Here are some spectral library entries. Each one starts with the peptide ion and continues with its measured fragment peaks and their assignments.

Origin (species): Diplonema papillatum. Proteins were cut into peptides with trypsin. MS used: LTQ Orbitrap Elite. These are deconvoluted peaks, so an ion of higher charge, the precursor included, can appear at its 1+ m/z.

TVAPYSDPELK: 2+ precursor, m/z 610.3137
	131.119 | 32
	147.113 | 12 <y1>
	172.072 | 11
	173.130 | 109 <a2>
	201.125 | 131 <b2>
	209.140 | 11
	214.155 | 13
	225.125 | 28
	242.152 | 94
	248.163 | 27
	272.162 | 58 <b3>
	343.204 | 15
	355.072 | 12
	461.250 | 10
	474.741 | 172 <y8^2>
	485.750 | 17
	486.301 | 32
	510.260 | 145 <y9^2>
	532.290 | 12
	534.224 | 12
	536.779 | 10
	591.825 | 11
	592.319 | 17
	592.815 | 17
	603.324 | 27
	685.350 | 10
	686.351 | 11
	688.352 | 19 <y6>
	692.351 | 34
	774.446 | 24
	798.395 | 24
	805.437 | 43
	851.424 | 38 <y7>
	871.426 | 30
	876.472 | 61
	948.475 | 215 <y8>
	970.503 | 35
	976.562 | 11
	977.522 | 269
	981.515 | 21
	1019.511 | 118 <y9>
	1030.591 | 10
	1070.556 | 21
	1087.568 | 36
	1200.646 | 142
	1217.648 | 999
	1754.906 | 84
Conf.: almost certain